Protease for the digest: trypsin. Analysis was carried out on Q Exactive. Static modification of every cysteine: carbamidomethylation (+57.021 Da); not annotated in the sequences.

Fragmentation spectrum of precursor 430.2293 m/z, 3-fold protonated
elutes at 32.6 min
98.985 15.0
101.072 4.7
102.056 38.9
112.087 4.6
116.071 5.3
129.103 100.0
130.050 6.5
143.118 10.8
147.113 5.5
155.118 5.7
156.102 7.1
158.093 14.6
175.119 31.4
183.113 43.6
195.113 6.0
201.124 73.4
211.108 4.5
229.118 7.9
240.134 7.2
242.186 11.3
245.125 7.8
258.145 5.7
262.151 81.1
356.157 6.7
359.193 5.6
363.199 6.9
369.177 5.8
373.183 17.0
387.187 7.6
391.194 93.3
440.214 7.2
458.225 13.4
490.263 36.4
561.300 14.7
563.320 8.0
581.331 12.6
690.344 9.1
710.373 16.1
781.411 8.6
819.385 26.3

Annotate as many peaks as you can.
175.12 y1, 262.15 y2, 391.19 y3, 490.26 y4, 561.30 y5, 690.34 y6, 819.39 y7, 229.12 b2, 158.09 y1-NH3, 245.13 y2-NH3, 373.18 y3-H2O, 211.11 b2-H2O, 581.33 b5-H2O, 710.37 b6-H2O, 781.41 b7-H2O, 102.06 a1, 201.12 a2, 240.13 internal KE-H2O, 242.19 internal IK, 258.15 internal KE, 369.18 internal KEE-H2O, 387.19 internal KEE, 458.23 internal KEEA, 112.09 imm R-NH3

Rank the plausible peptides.
  EVIKEEAVESR, 99%

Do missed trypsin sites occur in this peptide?
The missed-cleavage count is 1, with no cut after K4.